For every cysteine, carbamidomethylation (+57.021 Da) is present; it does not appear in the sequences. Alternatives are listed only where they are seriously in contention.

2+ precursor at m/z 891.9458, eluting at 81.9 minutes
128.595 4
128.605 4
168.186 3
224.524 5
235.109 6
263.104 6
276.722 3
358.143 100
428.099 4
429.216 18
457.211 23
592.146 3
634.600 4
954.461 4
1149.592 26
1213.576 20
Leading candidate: [Gln->pyro-Glu]-QVM[Oxidation]VIPVGM[Oxidation]GFLDYAK [0.60]
Assignments:
128.595 4 unassigned
128.605 4 unassigned
168.186 3 unassigned
224.524 5 unassigned
235.109 6 internal YA
263.104 6 unassigned
276.722 3 unassigned
358.143 100 b3+
428.099 4 unassigned
429.216 18 a4+
457.211 23 b4+
592.146 3 unassigned
634.600 4 unassigned
954.461 4 unassigned
1149.592 26 y11-CH4SO+
1213.576 20 y11+

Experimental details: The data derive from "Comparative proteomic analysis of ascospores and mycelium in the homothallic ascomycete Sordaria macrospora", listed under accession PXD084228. The sample was taken from Sordaria macrospora. The sample: genotype: wild type; medium: SWG medium. Peptides were generated by digestion with trypsin. Fragmentation was carried out by HCD, with Q Exactive HF as the instrument.